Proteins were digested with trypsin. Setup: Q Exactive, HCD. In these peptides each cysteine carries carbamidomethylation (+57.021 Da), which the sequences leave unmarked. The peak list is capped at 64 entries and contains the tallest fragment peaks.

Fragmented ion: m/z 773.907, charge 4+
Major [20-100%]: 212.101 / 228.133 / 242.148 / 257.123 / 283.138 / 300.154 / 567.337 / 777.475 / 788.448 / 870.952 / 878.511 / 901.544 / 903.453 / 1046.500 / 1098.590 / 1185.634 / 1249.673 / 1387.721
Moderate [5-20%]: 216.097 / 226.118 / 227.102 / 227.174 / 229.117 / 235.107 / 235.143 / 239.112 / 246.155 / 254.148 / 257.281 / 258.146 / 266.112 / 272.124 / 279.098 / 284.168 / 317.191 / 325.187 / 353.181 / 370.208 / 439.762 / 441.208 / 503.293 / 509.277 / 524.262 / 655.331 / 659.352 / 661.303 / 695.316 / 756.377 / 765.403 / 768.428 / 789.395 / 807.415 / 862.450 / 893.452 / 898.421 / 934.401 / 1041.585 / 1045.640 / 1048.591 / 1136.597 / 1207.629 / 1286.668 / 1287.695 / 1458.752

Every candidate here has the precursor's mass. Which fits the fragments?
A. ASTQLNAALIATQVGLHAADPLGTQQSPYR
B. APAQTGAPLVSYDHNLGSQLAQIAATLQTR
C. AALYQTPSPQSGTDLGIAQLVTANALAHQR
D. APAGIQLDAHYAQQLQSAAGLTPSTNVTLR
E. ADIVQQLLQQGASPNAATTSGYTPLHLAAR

ADIVQQLLQQGASPNAATTSGYTPLHLAAR, labeled E. Ion matches (b and y): 0 for A, 0 for B, 0 for C, 1 for D and 18 for E.

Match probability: 99%
Peak assignments: 212.10: int(PN) | 216.10: int(GAS) | 227.17: int(LL) | 228.13: int(VQ) | 229.12: int(DI) | 242.15: int(QL) | 246.16: y2 | 257.12: int(QQ) | 283.14: int(PNA) | 284.17: y5^2 | 300.15: b3 | 317.19: y3 | 370.21: int(QQL) | 439.76: y8^2 | 509.28: b5-H2O | 567.34: y5 | 655.33: b6 | 765.40: y15^2 | 768.43: b7 | 777.48: y7 | 862.45: y17-NH3^2 | 870.95: y17^2 | 878.51: y8 | 1041.59: y9 | 1098.59: y10 | 1185.63: y11 | 1286.67: y12 | 1387.72: y13 | 1458.75: y14